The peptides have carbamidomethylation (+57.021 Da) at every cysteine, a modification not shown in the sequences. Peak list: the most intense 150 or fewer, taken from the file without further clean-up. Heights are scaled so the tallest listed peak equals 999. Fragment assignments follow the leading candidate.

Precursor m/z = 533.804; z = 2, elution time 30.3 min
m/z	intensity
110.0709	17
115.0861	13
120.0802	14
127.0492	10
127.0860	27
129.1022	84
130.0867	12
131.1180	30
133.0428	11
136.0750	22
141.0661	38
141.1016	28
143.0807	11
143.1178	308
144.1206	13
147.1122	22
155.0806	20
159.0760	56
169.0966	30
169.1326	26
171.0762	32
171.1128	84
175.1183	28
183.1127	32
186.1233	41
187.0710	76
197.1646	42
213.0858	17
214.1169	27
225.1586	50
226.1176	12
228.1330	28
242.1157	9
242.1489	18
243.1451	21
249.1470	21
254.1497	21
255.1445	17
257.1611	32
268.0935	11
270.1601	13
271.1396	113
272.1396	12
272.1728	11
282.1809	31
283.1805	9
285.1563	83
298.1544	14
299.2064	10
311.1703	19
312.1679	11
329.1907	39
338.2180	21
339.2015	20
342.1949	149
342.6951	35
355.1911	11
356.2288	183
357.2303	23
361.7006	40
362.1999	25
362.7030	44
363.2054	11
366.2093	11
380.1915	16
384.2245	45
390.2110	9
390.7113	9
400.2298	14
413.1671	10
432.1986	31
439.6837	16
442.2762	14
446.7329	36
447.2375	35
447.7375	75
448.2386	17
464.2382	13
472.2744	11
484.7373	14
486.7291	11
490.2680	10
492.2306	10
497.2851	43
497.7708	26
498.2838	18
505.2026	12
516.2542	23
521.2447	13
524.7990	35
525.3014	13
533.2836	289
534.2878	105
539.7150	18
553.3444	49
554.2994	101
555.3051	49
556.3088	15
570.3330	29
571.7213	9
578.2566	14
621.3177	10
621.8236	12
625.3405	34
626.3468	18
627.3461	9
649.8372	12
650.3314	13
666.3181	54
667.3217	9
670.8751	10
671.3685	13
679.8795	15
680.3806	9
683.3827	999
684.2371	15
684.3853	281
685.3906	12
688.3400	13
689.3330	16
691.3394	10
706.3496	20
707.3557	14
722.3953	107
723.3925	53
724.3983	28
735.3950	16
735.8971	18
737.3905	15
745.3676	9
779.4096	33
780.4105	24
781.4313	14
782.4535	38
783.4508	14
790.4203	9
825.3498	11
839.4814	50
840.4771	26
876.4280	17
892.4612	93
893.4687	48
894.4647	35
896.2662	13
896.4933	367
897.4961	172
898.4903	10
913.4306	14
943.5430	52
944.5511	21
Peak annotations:
175.1183  y(1) +R
272.1728  y(2) +P
329.1907  y(3) +G
442.2762  y(4) +L
570.3330  y(6) +GA
683.3827  y(7) +P[+15.9949]
342.1949  y(7)^2+
782.4535  y(8) +V
839.4814  y(9) +G
896.4933  y(10) +G
171.1128  b(2) +GI
228.1330  b(3) +G
285.1563  b(4) +G
384.2245  b(5) +V
554.2994  b(7) +P[+15.9949]G
625.3405  b(8) +A
255.1445  y(2)-NH3
312.1679  y(3)-NH3
366.2093  b(5)-H2O
143.1178  a(2)
257.1611  a(4)
356.2288  a(5)
524.7990  parent-H2O^2+
127.0860  int. GP-CO
143.0807  int. P[+15.9949]G-CO
155.0806  int. GP
171.0762  int. P[+15.9949]G
214.1169  int. GGV
242.1489  int. GAL
339.2015  int. ALGP
144.1206  a(2) M+1
342.6951  y(7)^2+ M+1
357.2303  a(5) M+1
525.3014  parent-H2O^2+ M+1
555.3051  b(7) M+1
556.3088  b(7) M+2
626.3468  b(8) M+1
627.3461  b(8) M+2
684.3853  y(7) M+1
685.3906  y(7) M+2
783.4508  y(8) M+1
840.4771  y(9) M+1
897.4961  y(10) M+1
Possible identities:
- GIGGVP[+15.9949]GALGPR: probable
Calculated mass: 1065.5931 Da | Matched intensity: 54% | Bond coverage: 10 of 11 | Species: Rattus norvegicus | Neutral mass: 1065.593 Da | Order taken from the database: G1-I2

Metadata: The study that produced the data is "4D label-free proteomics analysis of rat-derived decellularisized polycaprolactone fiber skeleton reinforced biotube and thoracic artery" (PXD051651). Sample: Rattus norvegicus. The sample: material: decellularized polycaprolactone fiber reinforced biotube. Enzyme: trypsin. Run on Orbitrap Fusion, fragmented with HCD.